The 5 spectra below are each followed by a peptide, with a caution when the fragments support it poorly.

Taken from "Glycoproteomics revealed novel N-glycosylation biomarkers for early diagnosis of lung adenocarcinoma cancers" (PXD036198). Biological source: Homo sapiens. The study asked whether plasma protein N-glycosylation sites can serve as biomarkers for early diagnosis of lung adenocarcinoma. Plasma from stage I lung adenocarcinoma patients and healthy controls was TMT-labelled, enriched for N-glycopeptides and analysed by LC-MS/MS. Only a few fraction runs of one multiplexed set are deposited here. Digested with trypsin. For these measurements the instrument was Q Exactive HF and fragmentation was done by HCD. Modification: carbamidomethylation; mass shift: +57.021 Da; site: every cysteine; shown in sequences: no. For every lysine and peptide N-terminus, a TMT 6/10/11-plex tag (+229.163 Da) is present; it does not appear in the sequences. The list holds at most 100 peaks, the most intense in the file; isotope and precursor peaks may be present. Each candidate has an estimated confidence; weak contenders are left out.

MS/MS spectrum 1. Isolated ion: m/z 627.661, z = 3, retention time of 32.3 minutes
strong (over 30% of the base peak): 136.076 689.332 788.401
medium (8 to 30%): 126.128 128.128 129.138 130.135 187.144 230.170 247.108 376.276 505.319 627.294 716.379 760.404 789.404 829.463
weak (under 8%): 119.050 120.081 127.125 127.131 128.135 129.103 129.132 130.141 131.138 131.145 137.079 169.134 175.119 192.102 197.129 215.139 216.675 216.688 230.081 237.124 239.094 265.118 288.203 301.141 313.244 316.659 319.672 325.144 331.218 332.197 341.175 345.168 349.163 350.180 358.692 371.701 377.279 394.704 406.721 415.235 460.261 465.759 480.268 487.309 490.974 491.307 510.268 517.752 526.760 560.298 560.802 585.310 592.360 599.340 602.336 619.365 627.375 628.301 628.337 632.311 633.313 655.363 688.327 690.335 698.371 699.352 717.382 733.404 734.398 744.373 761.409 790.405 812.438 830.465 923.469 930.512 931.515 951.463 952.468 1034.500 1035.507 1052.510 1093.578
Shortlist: unassigned

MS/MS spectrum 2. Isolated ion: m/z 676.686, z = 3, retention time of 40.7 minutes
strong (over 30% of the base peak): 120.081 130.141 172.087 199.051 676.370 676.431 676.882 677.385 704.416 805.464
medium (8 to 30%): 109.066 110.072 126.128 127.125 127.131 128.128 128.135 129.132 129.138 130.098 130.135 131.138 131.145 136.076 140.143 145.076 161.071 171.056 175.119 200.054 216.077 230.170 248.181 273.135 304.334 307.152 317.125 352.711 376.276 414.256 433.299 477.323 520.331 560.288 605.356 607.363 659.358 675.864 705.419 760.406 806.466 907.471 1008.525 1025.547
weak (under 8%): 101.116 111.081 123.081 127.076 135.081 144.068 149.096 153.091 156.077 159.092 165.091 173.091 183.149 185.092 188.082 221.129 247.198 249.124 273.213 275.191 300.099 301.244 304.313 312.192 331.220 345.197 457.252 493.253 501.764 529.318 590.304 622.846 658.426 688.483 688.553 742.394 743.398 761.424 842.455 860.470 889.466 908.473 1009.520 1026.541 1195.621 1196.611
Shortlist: no reliable match

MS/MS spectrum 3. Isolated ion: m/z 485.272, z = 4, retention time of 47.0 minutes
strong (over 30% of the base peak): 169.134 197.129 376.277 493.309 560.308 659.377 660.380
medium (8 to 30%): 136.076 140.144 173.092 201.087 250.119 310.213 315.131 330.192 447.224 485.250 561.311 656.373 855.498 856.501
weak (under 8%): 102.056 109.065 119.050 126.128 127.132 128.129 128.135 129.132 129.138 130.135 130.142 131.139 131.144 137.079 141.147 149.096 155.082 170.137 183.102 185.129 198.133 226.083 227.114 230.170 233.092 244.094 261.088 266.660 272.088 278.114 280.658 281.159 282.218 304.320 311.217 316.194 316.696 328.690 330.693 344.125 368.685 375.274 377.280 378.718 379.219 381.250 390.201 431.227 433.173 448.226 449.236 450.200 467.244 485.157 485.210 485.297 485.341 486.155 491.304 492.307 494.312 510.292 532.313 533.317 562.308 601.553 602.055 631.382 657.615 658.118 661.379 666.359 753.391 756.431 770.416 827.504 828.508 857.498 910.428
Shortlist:
1. CGLVPVLAENYN[+0.9840]K via the M+2 peak 0.80
2. CGLVPVLAEN[+0.9840]YNK via the M+2 peak 0.10
Annotated peaks for the leading candidate:
376.277,y1
491.304,y2
390.201,b1
447.224,b2
560.308,b3
659.377,b4
756.431,b5
855.498,b6
532.313,a3
631.382,a4
827.504,a6
169.134,internal-VP-CO
173.092,internal-AE-CO
185.129,internal-LA
197.129,internal-VP
201.087,internal-AE
226.083,internal-EN-H2O
244.094,internal-EN
250.119,internal-NY-CO
278.114,internal-NY
310.213,internal-LVP
315.131,internal-AEN
381.250,internal-PVLA
510.292,internal-PVLAE
102.056,imm E
136.076,imm Y
230.170,whole tag
126.128,tag reporter
127.132,tag reporter
128.129,tag reporter
128.135,tag reporter
129.132,tag reporter
129.138,tag reporter
130.135,tag reporter
130.142,tag reporter
131.139,tag reporter
131.144,tag reporter
137.079,imm Y isotope
170.137,internal-VP-CO isotope
198.133,internal-VP isotope
311.217,internal-LVP isotope
377.280,y1 isotope
448.226,b2 isotope
533.317,a3 isotope
561.311,b3 isotope
660.380,b4 isotope
661.379,b4 2nd isotope
828.508,a6 isotope
856.501,b6 isotope
857.498,b6 2nd isotope

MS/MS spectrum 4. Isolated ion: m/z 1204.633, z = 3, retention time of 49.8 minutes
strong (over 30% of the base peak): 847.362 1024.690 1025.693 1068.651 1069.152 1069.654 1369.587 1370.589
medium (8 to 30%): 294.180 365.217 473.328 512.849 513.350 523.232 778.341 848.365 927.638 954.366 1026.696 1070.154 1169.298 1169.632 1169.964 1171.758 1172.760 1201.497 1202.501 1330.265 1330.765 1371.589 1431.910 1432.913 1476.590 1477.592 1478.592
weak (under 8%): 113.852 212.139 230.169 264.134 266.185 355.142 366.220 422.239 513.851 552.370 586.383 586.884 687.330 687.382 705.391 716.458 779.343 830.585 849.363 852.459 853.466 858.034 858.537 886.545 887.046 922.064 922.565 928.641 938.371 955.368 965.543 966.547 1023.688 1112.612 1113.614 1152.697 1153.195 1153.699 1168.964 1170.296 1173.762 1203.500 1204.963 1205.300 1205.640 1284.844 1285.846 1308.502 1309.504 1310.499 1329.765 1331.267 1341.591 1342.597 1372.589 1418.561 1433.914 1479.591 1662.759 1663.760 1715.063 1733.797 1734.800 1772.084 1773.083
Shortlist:
1. CCVECP[+15.9949]PCPAPPVAGPSVFLFPPKPK 0.40
2. CCVECPP[+15.9949]CPAPPVAGPSVFLFPPKPK 0.35
3. anything else 0.25
The fragments leave the site open.
Annotated peaks for the leading candidate:
473.328,y2
830.585,y3
927.638,y4
1024.690,y5
512.849,y5²⁺
1171.758,y6
586.383,y6²⁺
1284.844,y7
1431.910,y8
716.458,y8²⁺
1715.063,y11
858.034,y11²⁺
1772.084,y12
886.545,y12²⁺
922.064,y13²⁺
1068.651,y16²⁺
1152.697,y18²⁺
778.341,b4
938.371,b5
1308.502,b8
1476.590,b10
294.180,internal-PPV
355.142,internal-PCP
365.217,internal-APPV
422.239,internal-PPVAG
523.232,internal-PCPAP
552.370,internal-PPK
230.169,whole tag
366.220,internal-APPV isotope
513.350,y5²⁺ isotope
513.851,y5²⁺ 2nd isotope
586.884,y6²⁺ isotope
779.343,b4 isotope
858.537,y11²⁺ isotope
887.046,y12²⁺ isotope
922.565,y13²⁺ isotope
928.641,y4 isotope
1025.693,y5 isotope
1026.696,y5 2nd isotope
1069.152,y16²⁺ isotope
1069.654,y16²⁺ 2nd isotope
1070.154,y16²⁺ 3rd isotope
1153.195,y18²⁺ isotope
1153.699,y18²⁺ 2nd isotope
1172.760,y6 isotope
1173.762,y6 2nd isotope
1285.846,y7 isotope
1309.504,b8 isotope
1310.499,b8 2nd isotope
1432.913,y8 isotope
1433.914,y8 2nd isotope
1477.592,b10 isotope
1478.592,b10 2nd isotope
1479.591,b10 3rd isotope
1773.083,y12 isotope

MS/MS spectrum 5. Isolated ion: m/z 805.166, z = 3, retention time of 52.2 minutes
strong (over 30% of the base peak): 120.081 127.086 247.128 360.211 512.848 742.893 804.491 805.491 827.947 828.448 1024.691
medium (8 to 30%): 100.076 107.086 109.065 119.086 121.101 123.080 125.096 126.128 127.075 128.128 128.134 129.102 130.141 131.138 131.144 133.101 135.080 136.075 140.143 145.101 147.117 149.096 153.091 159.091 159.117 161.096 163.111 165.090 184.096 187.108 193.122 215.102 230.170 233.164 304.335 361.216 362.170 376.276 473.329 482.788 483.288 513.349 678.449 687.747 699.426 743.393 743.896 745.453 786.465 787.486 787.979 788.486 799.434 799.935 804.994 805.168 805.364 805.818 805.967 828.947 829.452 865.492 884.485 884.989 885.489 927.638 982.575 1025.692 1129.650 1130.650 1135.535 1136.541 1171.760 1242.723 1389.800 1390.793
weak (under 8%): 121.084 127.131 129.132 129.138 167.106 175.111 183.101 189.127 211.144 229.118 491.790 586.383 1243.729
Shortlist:
1. ELLGGPSVFLFPPKPK 0.80
2. ELLGGPSVFIFPPKPK 0.20
Leucine and isoleucine cannot be told apart here.
Annotated peaks for the leading candidate:
376.276,y1
473.329,y2
927.638,y4
1024.691,y5
512.848,y5²⁺
1171.760,y6
586.383,y6²⁺
699.426,b5
982.575,b8
1129.650,b9
1242.723,b10
1389.800,b11
865.492,b7-H2O
805.168,prec³⁺
120.081,imm F
230.170,whole tag
126.128,tag reporter
127.131,tag reporter
128.128,tag reporter
128.134,tag reporter
129.132,tag reporter
129.138,tag reporter
130.141,tag reporter
131.138,tag reporter
131.144,tag reporter
121.084,imm F isotope
513.349,y5²⁺ isotope
1025.692,y5 isotope
1130.650,b9 isotope
1243.729,b10 isotope
1390.793,b11 isotope